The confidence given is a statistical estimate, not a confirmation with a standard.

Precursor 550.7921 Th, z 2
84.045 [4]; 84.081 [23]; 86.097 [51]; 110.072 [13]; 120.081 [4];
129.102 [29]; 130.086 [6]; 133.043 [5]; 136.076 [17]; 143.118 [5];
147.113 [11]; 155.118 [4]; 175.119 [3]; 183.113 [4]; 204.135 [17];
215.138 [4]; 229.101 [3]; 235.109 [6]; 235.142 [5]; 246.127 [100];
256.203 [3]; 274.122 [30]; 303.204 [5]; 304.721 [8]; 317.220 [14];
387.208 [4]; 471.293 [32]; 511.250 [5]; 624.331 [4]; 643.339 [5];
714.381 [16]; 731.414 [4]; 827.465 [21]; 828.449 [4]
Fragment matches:
- y1, 147.113
- y2, 204.135
- y3, 303.204
- y5, 471.293
- y7, 643.339
- y8, 714.381
- y9, 827.465
- b2, 274.122
- b3, 387.208
- y1-H2O, 129.102
- y1-NH3, 130.086
- a1, 133.043
- a2, 246.127
- imm. K-NH3, 84.081
- imm. L/I, 86.097
Plausible peptides: {"C[+57.0215]ILAGDPAVGK": 0.99}
Mods: carbamidomethylation on C1
Cleavages seen: 7 of 10
Protein's organism: Homo sapiens
Observed mass: 1099.570 Da

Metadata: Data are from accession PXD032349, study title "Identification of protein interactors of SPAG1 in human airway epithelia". The sample was taken from Homo sapiens. Peptides were produced with trypsin as the protease. MS/MS on Q Exactive HF, fragmentation by HCD.